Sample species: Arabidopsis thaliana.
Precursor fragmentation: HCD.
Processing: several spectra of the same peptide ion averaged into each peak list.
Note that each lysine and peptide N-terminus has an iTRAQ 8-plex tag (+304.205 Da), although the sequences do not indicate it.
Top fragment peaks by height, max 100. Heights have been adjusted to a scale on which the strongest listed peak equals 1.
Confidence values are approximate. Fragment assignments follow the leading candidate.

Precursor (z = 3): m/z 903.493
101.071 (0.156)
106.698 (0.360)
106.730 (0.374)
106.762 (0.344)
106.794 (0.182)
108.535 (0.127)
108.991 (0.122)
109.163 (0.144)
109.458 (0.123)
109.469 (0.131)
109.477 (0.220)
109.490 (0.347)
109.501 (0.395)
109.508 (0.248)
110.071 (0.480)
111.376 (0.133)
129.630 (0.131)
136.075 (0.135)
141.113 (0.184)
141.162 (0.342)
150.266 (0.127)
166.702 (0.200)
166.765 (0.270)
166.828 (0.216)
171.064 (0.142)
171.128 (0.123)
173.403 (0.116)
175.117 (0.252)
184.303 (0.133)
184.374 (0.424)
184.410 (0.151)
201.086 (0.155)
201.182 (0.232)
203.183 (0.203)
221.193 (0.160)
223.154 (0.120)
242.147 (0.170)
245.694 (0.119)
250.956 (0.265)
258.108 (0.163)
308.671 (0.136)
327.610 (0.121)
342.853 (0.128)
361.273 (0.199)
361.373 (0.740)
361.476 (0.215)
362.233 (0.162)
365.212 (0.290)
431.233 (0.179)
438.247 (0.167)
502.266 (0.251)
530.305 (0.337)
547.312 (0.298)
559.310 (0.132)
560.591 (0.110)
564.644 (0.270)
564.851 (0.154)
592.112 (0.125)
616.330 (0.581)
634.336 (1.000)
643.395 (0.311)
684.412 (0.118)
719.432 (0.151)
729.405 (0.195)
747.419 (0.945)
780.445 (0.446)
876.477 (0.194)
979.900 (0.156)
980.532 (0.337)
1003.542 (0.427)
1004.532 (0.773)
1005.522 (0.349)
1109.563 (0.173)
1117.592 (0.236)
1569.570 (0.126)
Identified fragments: b4 = 634.336, b5 = 747.419, b4-H2O = 616.330, imm(H) = 110.071, y7 = 780.445, b7 = 1003.542, y9 = 980.532, y5 = 530.305, y6 = 643.395, b3 = 547.312, y1 = 175.117, b5-H2O = 729.405, y4 = 431.233, y10 = 1109.563, b1 = 362.233, imm(Q) = 101.071, a5 = 719.432
Matches:
1. GQGSIQQLLAAEVEAQ(+0.98)HIVNAAR (likely)
2. GQGSIQ(+0.98)QLLAAEVEAQHIVNAAR (unlikely)
3. GQGSIQQ(+0.98)LLAAEVEAQHIVNAAR (unlikely)
Protein match: V-type proton ATPase subunit G1 (VHA-G1, O82628)
Position in protein: 6-28